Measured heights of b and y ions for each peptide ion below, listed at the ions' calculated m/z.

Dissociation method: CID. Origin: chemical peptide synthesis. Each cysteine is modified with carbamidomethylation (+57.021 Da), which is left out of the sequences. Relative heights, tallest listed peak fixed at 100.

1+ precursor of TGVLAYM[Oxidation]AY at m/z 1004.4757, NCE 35
[
(371.23, 1.1) "b4"
(400.15, 5.4) "y3"
(442.27, 5.4) "b5"
(563.22, 28.3) "y4"
(605.33, 26.1) "b6"
(634.25, 15.2) "y5"
(747.34, 28.3) "y6"
(752.36, 35.9) "b7"
(823.40, 100.0) "b8"
(846.41, 7.6) "y7"
(903.43, 2.2) "y8"
]

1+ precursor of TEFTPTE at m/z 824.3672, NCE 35
[
(249.11, 5.0) "y2"
(346.16, 100.0) "y3"
(378.17, 3.0) "b3"
(447.21, 19.0) "y4"
(479.21, 20.0) "b4"
(576.27, 10.0) "b5"
(594.28, 17.0) "y5"
(677.31, 10.0) "b6"
]

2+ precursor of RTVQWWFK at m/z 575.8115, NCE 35
[
(243.15, 5.0) "b4(2+)"
(258.16, 4.0) "b2"
(294.18, 38.0) "y2"
(333.67, 1.0) "y4(2+)"
(336.18, 2.0) "b5(2+)"
(357.22, 6.0) "b3"
(397.70, 2.0) "y5(2+)"
(429.22, 10.0) "b6(2+)"
(447.24, 7.0) "y6(2+)"
(480.26, 21.0) "y3"
(485.28, 30.0) "b4"
(497.76, 4.0) "y7(2+)"
(502.76, 9.0) "b7(2+)"
(666.34, 13.0) "y4"
(671.36, 52.0) "b5"
(794.40, 3.0) "y5"
(857.44, 100.0) "b6"
(893.47, 3.0) "y6"
(994.51, 6.0) "y7"
(1004.51, 56.0) "b7"
]

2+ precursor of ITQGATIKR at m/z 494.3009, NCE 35
[
(175.12, 9.6) "y1"
(215.14, 10.6) "b2"
(303.21, 7.4) "y2"
(323.21, 2.1) "y6(2+)"
(343.20, 3.2) "b3"
(387.24, 41.5) "y7(2+)"
(400.22, 3.2) "b4"
(416.30, 6.4) "y3"
(437.76, 100.0) "y8(2+)"
(471.26, 4.3) "b5"
(517.35, 16.0) "y4"
(588.38, 10.6) "y5"
(645.40, 67.0) "y6"
(685.39, 2.1) "b7"
(773.46, 44.7) "y7"
(874.51, 5.3) "y8"
]

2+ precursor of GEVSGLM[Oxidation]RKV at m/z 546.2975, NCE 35
[
(187.07, 17.4) "b2"
(286.14, 13.0) "b3"
(331.70, 17.4) "y5(2+)"
(360.22, 4.3) "y6(2+)"
(373.17, 8.7) "b4"
(402.28, 8.7) "y3"
(403.73, 47.8) "y7(2+)"
(453.27, 100.0) "y8(2+)"
(487.76, 26.1) "b9(2+)"
(517.79, 39.1) "y9(2+)"
(662.40, 8.7) "y5"
(690.31, 8.7) "b7"
(719.42, 26.1) "y6"
(806.46, 39.1) "y7"
(846.41, 8.7) "b8"
(905.52, 8.7) "y8"
]

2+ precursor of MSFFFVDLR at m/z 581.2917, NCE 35
[
(175.12, 3.0) "y1"
(219.08, 13.0) "b2"
(288.20, 38.0) "y2"
(366.15, 18.0) "b3"
(403.23, 31.0) "y3"
(472.26, 28.0) "y7(2+)"
(502.30, 47.0) "y4"
(513.22, 27.0) "b4"
(515.77, 3.0) "y8(2+)"
(649.37, 100.0) "y5"
(660.29, 16.0) "b5"
(759.35, 15.0) "b6"
(796.44, 77.0) "y6"
(874.38, 25.0) "b7"
(943.50, 70.0) "y7"
(987.46, 4.0) "b8"
(1030.54, 25.0) "y8"
]

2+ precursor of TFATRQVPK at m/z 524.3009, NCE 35
[
(244.17, 37.0) "y2"
(249.12, 6.0) "b2"
(320.16, 1.0) "b3"
(343.23, 2.0) "y3"
(400.24, 11.0) "y7(2+)"
(402.72, 2.0) "b7(2+)"
(451.25, 3.0) "b8(2+)"
(473.78, 7.0) "y8(2+)"
(577.31, 2.0) "b5"
(627.39, 2.0) "y5"
(705.37, 6.0) "b6"
(728.44, 6.0) "y6"
(799.48, 21.0) "y7"
(804.44, 100.0) "b7"
]

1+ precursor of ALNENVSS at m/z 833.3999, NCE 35
[
(299.17, 1.0) "b3"
(428.21, 2.0) "b4"
(535.24, 2.0) "y5"
(542.26, 7.0) "b5"
(641.33, 100.0) "b6"
(649.28, 7.0) "y6"
(728.36, 29.0) "b7"
]

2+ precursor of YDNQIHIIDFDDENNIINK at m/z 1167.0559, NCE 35
[
(374.24, 8.0) "y3"
(393.14, 2.0) "b3"
(487.32, 5.0) "y4"
(521.20, 9.0) "b4"
(601.37, 5.0) "y5"
(634.28, 11.0) "b5"
(715.41, 10.0) "y6"
(725.35, 1.0) "y12(2+)"
(771.34, 41.0) "b6"
(809.85, 2.0) "b13(2+)"
(844.45, 33.0) "y7"
(850.42, 17.0) "y14(2+)"
(866.88, 7.0) "b14(2+)"
(884.43, 78.0) "b7"
(906.96, 7.0) "y15(2+)"
(923.90, 6.0) "b15(2+)"
(959.48, 39.0) "y8"
(970.99, 4.0) "y16(2+)"
(980.44, 24.0) "b16(2+)"
(997.51, 63.0) "b8"
(1028.01, 87.0) "y17(2+)"
(1036.98, 4.0) "b17(2+)"
(1074.51, 22.0) "y9"
(1085.52, 6.0) "y18(2+)"
(1094.00, 9.0) "b18(2+)"
(1112.54, 58.0) "b9"
(1221.57, 64.0) "y10"
(1259.61, 17.0) "b10"
(1336.60, 76.0) "y11"
(1374.63, 30.0) "b11"
(1449.69, 100.0) "y12"
(1489.66, 27.0) "b12"
(1562.77, 44.0) "y13"
(1618.70, 9.0) "b13"
(1699.83, 70.0) "y14"
(1732.74, 5.0) "b14"
(1812.91, 7.0) "y15"
(1846.79, 6.0) "b15"
(1959.87, 19.0) "b16"
]

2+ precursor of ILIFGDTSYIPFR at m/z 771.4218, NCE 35
[
(227.18, 4.0) "b2"
(340.26, 7.0) "b3"
(419.24, 100.0) "y3"
(487.33, 3.0) "b4"
(528.26, 1.0) "y9(2+)"
(532.32, 35.0) "y4"
(544.35, 2.0) "b5"
(601.80, 7.0) "y10(2+)"
(658.34, 38.0) "y11(2+)"
(659.38, 6.0) "b6"
(695.39, 22.0) "y5"
(714.88, 3.0) "y12(2+)"
(760.42, 5.0) "b7"
(782.42, 12.0) "y6"
(847.46, 9.0) "b8"
(883.47, 11.0) "y7"
(998.49, 9.0) "y8"
(1010.52, 27.0) "b9"
(1055.52, 35.0) "y9"
(1123.60, 83.0) "b10"
(1202.58, 40.0) "y10"
(1315.67, 12.0) "y11"
(1367.72, 1.0) "b12"
]

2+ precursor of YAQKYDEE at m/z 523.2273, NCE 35
[
(148.06, 3.0) "y1"
(235.11, 41.0) "b2"
(277.10, 6.0) "y2"
(363.17, 19.0) "b3"
(385.18, 2.0) "b6(2+)"
(392.13, 5.0) "y3"
(406.18, 17.0) "y6(2+)"
(441.70, 4.0) "y7(2+)"
(449.70, 23.0) "b7(2+)"
(491.26, 20.0) "b4"
(555.19, 11.0) "y4"
(654.32, 8.0) "b5"
(683.29, 42.0) "y5"
(769.35, 20.0) "b6"
(811.35, 100.0) "y6"
(882.38, 17.0) "y7"
(898.39, 50.0) "b7"
]

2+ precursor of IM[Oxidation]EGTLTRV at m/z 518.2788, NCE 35
[
(261.13, 33.0) "b2"
(274.19, 7.0) "y2"
(375.24, 14.0) "y3"
(390.17, 13.0) "b3"
(447.19, 4.0) "b4"
(459.74, 42.0) "b8(2+)"
(461.74, 27.0) "y8(2+)"
(488.32, 14.0) "y4"
(548.24, 2.0) "b5"
(589.37, 9.0) "y5"
(646.39, 34.0) "y6"
(661.32, 3.0) "b6"
(775.43, 100.0) "y7"
(922.47, 7.0) "y8"
]

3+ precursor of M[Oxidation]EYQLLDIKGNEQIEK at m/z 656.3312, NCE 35
[
(259.15, 5.2) "y4(2+)"
(277.09, 6.5) "b2"
(440.15, 9.1) "b3"
(473.25, 7.8) "y8(2+)"
(517.30, 2.6) "y4"
(529.80, 33.8) "y9(2+)"
(568.21, 2.6) "b4"
(587.31, 24.7) "y10(2+)"
(643.85, 32.5) "y11(2+)"
(646.34, 2.6) "y5"
(681.29, 5.2) "b5"
(700.39, 32.5) "y12(2+)"
(760.38, 1.3) "y6"
(764.42, 31.2) "y13(2+)"
(794.38, 3.9) "b6"
(817.41, 16.9) "y7"
(846.42, 100.0) "b14(2+)"
(909.40, 11.7) "b7"
(910.94, 16.9) "b15(2+)"
(945.50, 2.6) "y8"
(1022.49, 2.6) "b8"
]